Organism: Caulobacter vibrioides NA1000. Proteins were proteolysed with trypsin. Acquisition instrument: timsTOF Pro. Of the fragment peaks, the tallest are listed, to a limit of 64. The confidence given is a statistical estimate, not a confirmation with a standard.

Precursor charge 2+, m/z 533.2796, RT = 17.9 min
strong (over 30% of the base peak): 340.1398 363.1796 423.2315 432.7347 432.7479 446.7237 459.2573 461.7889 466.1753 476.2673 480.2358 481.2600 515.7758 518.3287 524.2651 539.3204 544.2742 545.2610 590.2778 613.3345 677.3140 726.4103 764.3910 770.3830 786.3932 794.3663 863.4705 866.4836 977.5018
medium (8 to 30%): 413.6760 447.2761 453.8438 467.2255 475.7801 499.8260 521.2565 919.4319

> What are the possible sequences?
* AMHLHLTDK: confident, 99%

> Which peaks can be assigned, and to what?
[(340.14, "b(3)+"), (590.28, "b(5)+"), (476.27, "y(4)+"), (726.41, "y(6)+"), (977.50, "y(8)-NH3+"), (363.18, "y(3)+"), (423.23, "y(7)-H2O++"), (524.27, "precursor-H2O++"), (786.39, "b(7)-H2O+"), (863.47, "y(7)+"), (613.33, "y(5)+"), (919.43, "b(8)+")]

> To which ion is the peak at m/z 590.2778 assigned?
m/z 590.2778, ion b(5)+, the first 5 residues (AMHLH), charge 1+.

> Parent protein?
MarR/EmrR-family transcriptional regulator (CCNA_00400, A0A0H3C4H6), residues 91 to 99.

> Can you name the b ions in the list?
b3, b5 and b8.

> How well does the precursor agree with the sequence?
We calculate m/z 533.2791, so the error is +0.9 ppm.